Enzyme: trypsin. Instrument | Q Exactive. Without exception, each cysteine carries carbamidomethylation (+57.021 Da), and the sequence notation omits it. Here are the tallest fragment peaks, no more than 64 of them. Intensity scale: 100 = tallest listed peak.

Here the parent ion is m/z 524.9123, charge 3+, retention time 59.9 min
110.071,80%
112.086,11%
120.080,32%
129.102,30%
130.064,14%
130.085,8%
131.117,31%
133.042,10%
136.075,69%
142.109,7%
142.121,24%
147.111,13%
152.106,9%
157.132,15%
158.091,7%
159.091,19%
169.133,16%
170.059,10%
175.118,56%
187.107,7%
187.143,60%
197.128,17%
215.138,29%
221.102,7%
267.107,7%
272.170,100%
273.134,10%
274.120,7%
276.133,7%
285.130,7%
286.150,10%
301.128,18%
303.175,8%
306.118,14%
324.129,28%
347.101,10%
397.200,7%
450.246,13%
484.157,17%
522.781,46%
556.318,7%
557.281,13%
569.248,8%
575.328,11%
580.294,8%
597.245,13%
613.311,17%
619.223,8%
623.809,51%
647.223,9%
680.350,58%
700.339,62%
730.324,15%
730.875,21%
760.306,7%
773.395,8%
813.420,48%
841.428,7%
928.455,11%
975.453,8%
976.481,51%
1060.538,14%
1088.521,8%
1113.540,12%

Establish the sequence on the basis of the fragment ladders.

With m/z 524.9123 and charge 3+, the precursor has a neutral mass of 1571.715 Da.

y series, read from the C-terminus, beginning at water plus a proton (19.018):
y1 175.118: +156.100 = R
y2 303.175: +128.057 = Q
y3 450.246: +147.071 = F
y4 613.311: +163.065 = Y
y5 700.339: +87.028 = S
y6 813.420: +113.081 = L/I
y7 976.481: +163.061 = Y
y8 1113.540: +137.059 = H
Gap from the last y ion to MH+: 459.18 = a gap (residues unknown)

From a start of one proton (1.007), the b ions read from the N-terminal end:
b2 274.120: +273.113 = a gap, perhaps C(+57.02) + L/I, or S + W
b? 597.245: +323.125 = a gap, perhaps H + W
b? 760.306: +163.061 = Y

The complement of y 1113.540 lies 186.07 from b 274.120: a gap, perhaps W, or A + D, or E + G

Combined: {273.113}{186.07}HYLSYFQR. These steps give only the mass of each gap. Leu and Ile weigh the same, so both are written L.

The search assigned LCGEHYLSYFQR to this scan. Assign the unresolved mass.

273.113 Da is LC(+57.02), whose residues add up to 273.115.
186.07 Da is GE, whose residues add up to 186.064.
Calculated mass 1571.719 Da; observed 1571.715 Da.

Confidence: 0.99
Fragment ions: 110.071 [immonium H] | 112.086 [immonium R-NH3] | 120.080 [immonium F] | 133.042 [immonium C(cam)] | 136.075 [immonium Y] | 158.091 [y(1)-NH3] | 175.118 [y(1)] | 274.120 [b(2)] | 286.150 [y(2)-NH3] | 303.175 [y(2)] | 306.118 [internal-GEH-H2O] | 324.129 [internal-GEH] | 347.101 [internal-CGE] | 450.246 [y(3)] | 484.157 [internal-CGEH] | 557.281 [y(8)²⁺] | 569.248 [a(5)] | 597.245 [b(5)] | 613.311 [y(4)] | 700.339 [y(5)] | 730.324 [y(11)²⁺] | 760.306 [b(6)] | 813.420 [y(6)] | 976.481 [y(7)] | 1113.540 [y(8)]